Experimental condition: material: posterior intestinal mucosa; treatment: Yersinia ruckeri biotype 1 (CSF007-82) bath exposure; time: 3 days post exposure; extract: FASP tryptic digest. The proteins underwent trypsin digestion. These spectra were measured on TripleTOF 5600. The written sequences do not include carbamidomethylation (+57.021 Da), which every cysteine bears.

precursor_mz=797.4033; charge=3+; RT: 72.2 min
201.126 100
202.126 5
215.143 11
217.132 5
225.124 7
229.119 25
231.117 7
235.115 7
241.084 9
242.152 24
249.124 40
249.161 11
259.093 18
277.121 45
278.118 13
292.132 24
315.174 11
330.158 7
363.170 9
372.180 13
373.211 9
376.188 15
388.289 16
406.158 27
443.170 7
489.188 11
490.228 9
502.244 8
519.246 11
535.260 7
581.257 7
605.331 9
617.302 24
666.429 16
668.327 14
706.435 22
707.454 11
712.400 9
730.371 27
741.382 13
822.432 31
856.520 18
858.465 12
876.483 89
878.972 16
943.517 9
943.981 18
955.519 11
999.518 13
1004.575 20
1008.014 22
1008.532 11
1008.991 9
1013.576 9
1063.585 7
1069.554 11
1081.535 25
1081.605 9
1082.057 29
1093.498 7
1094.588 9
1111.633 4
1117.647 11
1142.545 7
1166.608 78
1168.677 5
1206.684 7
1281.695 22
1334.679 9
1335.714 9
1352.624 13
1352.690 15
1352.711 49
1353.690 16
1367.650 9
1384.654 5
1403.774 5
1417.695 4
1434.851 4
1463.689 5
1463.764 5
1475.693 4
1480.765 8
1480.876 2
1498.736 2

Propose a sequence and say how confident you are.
{"DIFEEIYQANYKPEFDKLK": "very strong, 99%"}

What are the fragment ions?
[(201.126, "a2"), (876.483, "y7"), (1352.711, "y11"), (822.432, "y13^2+"), (229.119, "b2"), (1081.535, "y17^2+"), (1281.695, "y10"), (1008.014, "y16^2+"), (1004.575, "y8"), (388.289, "y3"), (878.972, "y14^2+"), (376.188, "b3"), (372.180, "internal EEI"), (858.465, "y7-H2O"), (519.246, "internal IFEE"), (363.170, "internal YQA"), (1335.714, "y11-NH3"), (1480.765, "y12"), (1463.764, "y12-NH3")]